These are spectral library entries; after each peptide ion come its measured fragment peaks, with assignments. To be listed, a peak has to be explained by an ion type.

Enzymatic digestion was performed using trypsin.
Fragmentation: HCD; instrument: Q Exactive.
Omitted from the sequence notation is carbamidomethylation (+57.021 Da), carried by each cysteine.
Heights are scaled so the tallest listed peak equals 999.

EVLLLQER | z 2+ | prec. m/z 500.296
- 72.082 330 "immonium V"
- 84.045 56 "immonium E-H2O"
- 86.097 999 "immonium L/I"
- 101.072 47 "immonium Q"
- 102.055 66 "a1+"
- 175.119 186 "y1+"
- 185.165 55 "int(VL-CO)"
- 201.123 210 "a2+"
- 211.108 44 "b2-H2O+"
- 213.160 32 "int(VL)"
- 229.118 122 "b2+"
- 304.162 32 "y2+"
- 324.192 62 "b3-H2O+"
- 342.204 42 "b3+"
- 432.219 106 "y3+"
- 545.305 270 "y4+"
- 658.390 159 "y5+"
- 771.473 162 "y6+"
Est. probability: 99%

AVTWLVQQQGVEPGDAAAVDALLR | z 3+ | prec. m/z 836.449
- 175.119 106 "y1+"
- 257.124 76 "int(QQ)"
- 270.108 324 "int(PGD)"
- 272.159 87 "b3+"
- 288.134 63 "int(TW)"
- 288.203 64 "y2+"
- 341.146 192 "int(PGDA)"
- 401.219 80 "int(TWL)"
- 412.183 124 "int(PGDAA)"
- 440.229 109 "b4-H2O+"
- 458.240 68 "b4+"
- 472.324 212 "y4+"
- 483.217 70 "int(PGDAAA)"
- 543.329 63 "a5+"
- 553.313 104 "b5-H2O+"
- 571.325 254 "b5+"
- 584.820 724 "y12++"
- 587.352 248 "y5+"
- 686.420 350 "y6+"
- 757.457 563 "y7+"
- 798.452 68 "b7+"
- 828.496 469 "y8+"
- 899.533 265 "y9+"
- 909.489 58 "b8-NH3+"
- 910.474 78 "y18-H2O++"
- 926.510 86 "b8+"
- 1014.557 134 "y10+"
- 1054.567 71 "b9+"
- 1071.581 200 "y11+"
- 1093.575 424 "b10-H2O+"
- 1111.589 155 "b10+"
- 1168.632 999 "y12+"
- 1210.659 69 "b11+"
- 1279.668 61 "y13-H2O+"
- 1297.675 197 "y13+"
- 1339.695 75 "b12+"
Est. probability: 99%

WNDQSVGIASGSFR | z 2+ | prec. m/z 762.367
- 120.081 173 "immonium F"
- 159.092 535 "immonium W"
- 175.119 183 "y1+"
- 230.078 56 "int(ND)"
- 235.108 48 "int(SF)"
- 244.093 54 "int(DQ)"
- 284.103 255 "b2-NH3+"
- 301.130 138 "b2+"
- 315.166 48 "int(QSV)"
- 399.129 162 "b3-NH3+"
- 416.156 184 "b3+"
- 466.243 80 "y4+"
- 527.188 99 "b4-NH3+"
- 544.220 50 "b4+"
- 553.274 240 "y5+"
- 614.217 75 "b5-NH3+"
- 624.311 527 "y6+"
- 631.245 61 "b5+"
- 737.397 121 "y7+"
- 753.860 124 "prec-NH3++"
- 794.416 999 "y8+"
- 893.485 317 "y9+"
- 980.517 432 "y10+"
- 1091.545 61 "y11-NH3+"
- 1108.571 168 "y11+"
- 1223.602 331 "y12+"
- 1337.652 110 "y13+"
Est. probability: 99%

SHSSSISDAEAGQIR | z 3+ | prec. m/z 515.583
- 110.071 35 "immonium H"
- 129.066 68 "int(AG)"
- 159.076 71 "int(DA-CO)"
- 173.092 60 "int(AE-CO)"
- 175.119 149 "y1+"
- 183.077 32 "int(AE-H2O)"
- 186.088 41 "int(GQ)"
- 187.072 50 "int(DA)"
- 201.087 138 "int(AE)"
- 203.066 100 "int(SD)"
- 225.098 165 "b2+"
- 257.125 46 "int(AGQ)"
- 271.176 32 "y2-NH3+"
- 272.664 34 "y5++"
- 274.103 57 "int(SDA)"
- 288.203 97 "y2+"
- 312.129 58 "b3+"
- 316.114 31 "int(DAE)"
- 343.659 50 "b7++"
- 381.151 38 "b4-H2O+"
- 392.166 74 "b8-H2O++"
- 401.174 74 "b8++"
- 416.263 51 "y3+"
- 436.690 91 "b9++"
- 456.257 67 "y4-NH3+"
- 468.184 132 "b5-H2O+"
- 473.284 771 "y4+"
- 486.195 170 "b5+"
- 544.321 999 "y5+"
- 581.269 177 "b6-H2O+"
- 599.277 142 "b6+"
- 655.352 80 "y6-H2O+"
- 668.300 82 "b7-H2O+"
- 673.363 491 "y6+"
- 686.312 53 "b7+"
- 744.400 132 "y7+"
- 783.329 72 "b8-H2O+"
- 801.336 400 "b8+"
- 854.361 52 "b9-H2O+"
- 859.428 88 "y8+"
- 872.375 209 "b9+"
- 946.462 54 "y9+"
- 1001.416 63 "b10+"
Est. probability: 98%

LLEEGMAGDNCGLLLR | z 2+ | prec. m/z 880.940
- 175.119 359 "y1+"
- 199.181 797 "a2+"
- 215.139 260 "int(LE-CO)"
- 227.176 720 "b2+"
- 243.134 212 "int(LE)"
- 259.091 105 "int(EE)"
- 288.203 183 "y2+"
- 316.114 100 "int(EEG)"
- 328.223 191 "a3+"
- 356.218 310 "b3+"
- 372.180 94 "int(LEE)"
- 401.288 201 "y3+"
- 571.396 100 "y5+"
- 731.417 142 "y6+"
- 767.857 97 "y14++"
- 845.469 299 "y7+"
- 871.930 85 "prec-H2O++"
- 872.424 100 "prec-NH3++"
- 960.495 255 "y8+"
- 1017.515 999 "y9+"
- 1088.553 873 "y10+"
- 1219.595 213 "y11+"
- 1276.612 739 "y12+"
- 1405.650 302 "y13+"
- 1534.706 197 "y14+"
Est. probability: 99%